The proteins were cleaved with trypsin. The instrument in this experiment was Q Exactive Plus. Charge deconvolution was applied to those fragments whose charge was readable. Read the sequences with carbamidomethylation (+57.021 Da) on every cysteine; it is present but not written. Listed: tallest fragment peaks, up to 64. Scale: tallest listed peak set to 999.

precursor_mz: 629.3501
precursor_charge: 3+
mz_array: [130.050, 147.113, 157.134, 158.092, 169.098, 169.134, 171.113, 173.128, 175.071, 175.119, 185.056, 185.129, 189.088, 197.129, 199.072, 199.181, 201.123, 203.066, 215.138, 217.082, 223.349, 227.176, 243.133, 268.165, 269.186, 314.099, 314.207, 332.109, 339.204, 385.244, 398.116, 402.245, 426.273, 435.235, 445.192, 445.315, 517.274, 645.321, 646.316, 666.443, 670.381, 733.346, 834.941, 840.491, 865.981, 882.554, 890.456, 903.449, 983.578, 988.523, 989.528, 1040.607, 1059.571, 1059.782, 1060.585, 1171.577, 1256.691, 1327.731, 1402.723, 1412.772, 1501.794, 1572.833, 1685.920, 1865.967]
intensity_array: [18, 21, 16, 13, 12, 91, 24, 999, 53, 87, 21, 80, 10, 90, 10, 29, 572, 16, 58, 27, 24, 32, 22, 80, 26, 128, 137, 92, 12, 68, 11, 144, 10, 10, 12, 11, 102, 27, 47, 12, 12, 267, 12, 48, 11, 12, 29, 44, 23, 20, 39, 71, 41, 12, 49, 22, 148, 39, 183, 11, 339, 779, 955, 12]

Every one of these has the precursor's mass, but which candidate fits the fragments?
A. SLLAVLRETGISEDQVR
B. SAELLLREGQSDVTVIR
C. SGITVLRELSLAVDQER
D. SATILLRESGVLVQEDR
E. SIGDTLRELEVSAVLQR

A, SLLAVLRETGISEDQVR. b and y ions matched to peaks: 16 for A, 1 for B, 2 for C, 2 for D and 3 for E.

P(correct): 99%
Ions assigned:
| m/z | ion |
|---|---|
| 173.128 | a(2) |
| 1685.920 | y(15) |
| 1572.833 | y(14) |
| 201.123 | b(2) |
| 1501.794 | y(13) |
| 733.346 | y(6) |
| 1402.723 | y(12) |
| 402.245 | y(3) |
| 314.207 | b(3) |
| 314.099 | int(SED-18) |
| 517.274 | y(4) |
| 332.109 | int(SED) |
| 175.119 | y(1) |
| 185.129 | int(LA) |
| 1040.607 | b(10) |
| 385.244 | b(4) |
| 646.316 | y(5) |
| 903.449 | y(8) |
| 227.176 | int(LL) |
| 199.181 | int(LL-28) |
| 645.321 | y(11)^2 |
| 217.082 | int(SE) |
| 171.113 | int(AV) |
| 983.578 | b(9) |
| 157.134 | int(LA-28) |
| 158.092 | y(1)-17 |
| 834.941 | y(15)-17^2 |
| 445.192 | int(ISED) |
| 189.088 | int(SE-28) |
| 199.072 | int(SE-18) |